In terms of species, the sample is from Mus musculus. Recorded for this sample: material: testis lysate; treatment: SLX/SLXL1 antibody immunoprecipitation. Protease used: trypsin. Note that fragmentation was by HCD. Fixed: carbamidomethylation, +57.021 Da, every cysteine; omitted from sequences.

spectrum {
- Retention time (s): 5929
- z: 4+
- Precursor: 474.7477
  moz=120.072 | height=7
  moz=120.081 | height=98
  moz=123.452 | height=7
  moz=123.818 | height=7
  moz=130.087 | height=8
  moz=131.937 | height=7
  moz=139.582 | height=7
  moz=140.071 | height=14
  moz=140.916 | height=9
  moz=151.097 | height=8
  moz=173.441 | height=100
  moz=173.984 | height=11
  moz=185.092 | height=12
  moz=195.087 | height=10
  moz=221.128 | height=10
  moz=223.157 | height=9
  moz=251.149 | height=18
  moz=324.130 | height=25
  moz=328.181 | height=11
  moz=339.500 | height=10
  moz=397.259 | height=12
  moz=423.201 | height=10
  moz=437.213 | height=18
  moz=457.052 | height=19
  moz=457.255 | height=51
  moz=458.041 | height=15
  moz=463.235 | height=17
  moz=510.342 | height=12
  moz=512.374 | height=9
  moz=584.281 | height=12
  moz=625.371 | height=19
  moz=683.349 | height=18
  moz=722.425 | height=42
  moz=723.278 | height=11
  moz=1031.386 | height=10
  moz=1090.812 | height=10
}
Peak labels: 397.26: y3 +HLK; 510.34: y4 +I; 625.37: y5 +D; 722.43: y6 +P; 130.09: y1-NH3; 324.13: internal GHE; 423.20: internal VGHE; 437.21: internal GHEL; 120.08: immonium F
Peptide: ETFVGHELFNPDIHLK
Probability: 90%
Not ruled out: none found
Modifications: none
Error: +2.1 ppm
Matched intensity: 36%
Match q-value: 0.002
Protein: Actin-like protein 7A (Actl7a, Q9QY84)
Taxon: Mus musculus